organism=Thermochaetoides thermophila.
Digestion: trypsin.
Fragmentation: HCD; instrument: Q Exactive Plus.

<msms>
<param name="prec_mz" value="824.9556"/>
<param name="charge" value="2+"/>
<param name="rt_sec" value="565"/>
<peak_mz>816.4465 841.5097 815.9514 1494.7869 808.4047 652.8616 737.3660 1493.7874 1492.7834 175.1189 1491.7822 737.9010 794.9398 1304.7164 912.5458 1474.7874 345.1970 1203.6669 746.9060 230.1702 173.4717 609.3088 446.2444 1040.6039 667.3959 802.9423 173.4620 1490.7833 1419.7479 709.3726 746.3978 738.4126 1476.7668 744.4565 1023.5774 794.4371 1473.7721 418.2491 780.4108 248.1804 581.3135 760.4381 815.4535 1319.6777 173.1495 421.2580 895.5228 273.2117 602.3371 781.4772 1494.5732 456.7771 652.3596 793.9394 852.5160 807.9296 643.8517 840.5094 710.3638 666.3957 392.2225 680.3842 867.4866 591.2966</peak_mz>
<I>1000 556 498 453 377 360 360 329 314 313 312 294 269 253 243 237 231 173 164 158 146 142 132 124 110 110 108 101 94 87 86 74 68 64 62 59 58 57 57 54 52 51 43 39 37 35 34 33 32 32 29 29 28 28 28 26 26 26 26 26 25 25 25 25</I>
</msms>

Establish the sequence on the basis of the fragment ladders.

Precursor m/z 824.9556 at 2+ works out to 1647.897 Da neutral mass.

y fragments, read from the C-terminus, starting with one water and one proton (19.018):
y1 175.1189: +156.1011 = R
y ion 744.4565: +569.3376 = residues not identified by this step
y ion 841.5097: +97.0532 = P
y ion 912.5458: +71.0361 = A
y ion 1040.6039: +128.0581 = Q
y ion 1203.6669: +163.0630 = Y
y ion 1304.7164: +101.0495 = T
Last y ion to MH+: 344.19 = D with the terminal +229.16

Start at 1.007 (a proton) and follow the b series from the N-terminus:
b1 345.1970: +344.1897 = D with the terminal +229.16
b2 446.2444: +101.0474 = T
b3 609.3088: +163.0644 = Y
b4 737.3660: +128.0572 = Q
b5 808.4047: +71.0387 = A
b ion 1474.7874: +666.3827 = residues not identified by this step
Subtracting water and the last b ion from MH+: 156.11 = R

Sequence with mass gaps: [TMT6plex]-DTYQAP(569.3376 Da)R.

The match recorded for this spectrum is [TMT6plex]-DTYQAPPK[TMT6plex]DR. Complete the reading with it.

PK[TMT6plex]D weighs 569.338, for the gap of 569.3376.
The peptide's calculated mass is 1647.899 Da.

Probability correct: 99%
Ion assignments: y1 (175.12) | y4 (744.46) | y5 (841.51) | y5++ (421.26) | y6 (912.55) | y6++ (456.78) | y7 (1040.60) | y8 (1203.67) | y8++ (602.34) | y9 (1304.72) | y9++ (652.86) | b1 (345.20) | b2 (446.24) | b3 (609.31) | b4 (737.37) | b5 (808.40) | b8++ (680.38) | b9 (1474.79) | b9++ (737.90) | y6-NH3 (895.52) | y7-NH3 (1023.58) | y9-H2O++ (643.85) | b3-H2O (591.30) | a2 (418.25) | a3 (581.31) | a4 (709.37) | a5 (780.41) | prec-H2O++ (815.95) | prec-NH3++ (816.45) | internal PPK[TMT6plex]D (667.40) | tag ion (230.17)